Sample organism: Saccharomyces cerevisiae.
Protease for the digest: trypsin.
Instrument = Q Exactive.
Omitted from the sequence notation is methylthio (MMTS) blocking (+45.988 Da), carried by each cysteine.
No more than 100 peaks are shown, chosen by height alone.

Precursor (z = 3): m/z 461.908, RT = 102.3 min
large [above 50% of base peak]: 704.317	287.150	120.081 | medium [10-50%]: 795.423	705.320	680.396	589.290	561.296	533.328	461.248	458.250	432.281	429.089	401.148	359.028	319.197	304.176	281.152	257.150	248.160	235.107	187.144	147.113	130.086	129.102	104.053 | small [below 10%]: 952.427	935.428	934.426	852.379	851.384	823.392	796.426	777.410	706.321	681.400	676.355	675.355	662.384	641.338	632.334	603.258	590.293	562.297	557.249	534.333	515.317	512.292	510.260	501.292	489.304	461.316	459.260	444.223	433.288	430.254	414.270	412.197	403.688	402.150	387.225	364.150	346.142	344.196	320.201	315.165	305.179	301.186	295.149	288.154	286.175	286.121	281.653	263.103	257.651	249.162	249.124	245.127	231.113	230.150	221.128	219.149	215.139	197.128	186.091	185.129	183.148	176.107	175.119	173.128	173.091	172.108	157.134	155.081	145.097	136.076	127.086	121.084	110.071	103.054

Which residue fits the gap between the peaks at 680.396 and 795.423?
Gap of 115.027 observed, consistent with residue mass 115.027 for aspartate (D).

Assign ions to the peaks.
immonium M 104.053; immonium F 120.081; immonium F iso1 121.084; internal PG-CO 127.086; y1-H2O 129.102; y1-NH3 130.086; internal AT-CO 145.097; y1 147.113; internal PG 155.081; internal LA-CO 157.134; internal AT 173.091; internal LA 185.129; internal TL-CO 187.144; internal TL-H2O 197.128; internal TL 215.139; internal FT-CO 221.128; y2-H2O 230.150; internal FT-H2O 231.113; internal DF-CO 235.107; y2 248.160; internal FT 249.124; y2 iso1 249.162; internal DF 263.103; internal PGM 286.121; internal TLA 286.175; b2-NH3 287.150; b2-NH3 iso1 288.154; b5++ 295.149; y3-H2O 301.186; b2 304.176; b2 iso1 305.179; y3 319.197; y3 iso1 320.201; internal DFT-H2O 346.142; internal DFT 364.150; internal TLAT 387.225; internal PGMD 401.148; internal PGMD iso1 402.150; y4-H2O 414.270; a4 430.254; y4 432.281; y4 iso1 433.288; b4 458.250; y5-H2O 515.317; y5 533.328; y5 iso1 534.333; a5 561.296; a5 iso1 562.297; b5 589.290; b5 iso1 590.293; y6-H2O 662.384; y6 680.396; y6 iso1 681.400; b6 704.317; b6 iso1 705.320; b6 iso2 706.321; y7-H2O 777.410; y7 795.423; y7 iso1 796.426; a7 823.392; b7 851.384; b7 iso1 852.379; b8-H2O 934.426; b8-H2O iso1 935.428; b8 952.427

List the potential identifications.
FRPGMDFTLATK
ID confidence: very high

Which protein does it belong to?
Prolyl 3,4-dihydroxylase TPA1 (TPA1, P40032), residues 505 to 516.

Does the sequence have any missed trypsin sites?
The peptide contains none.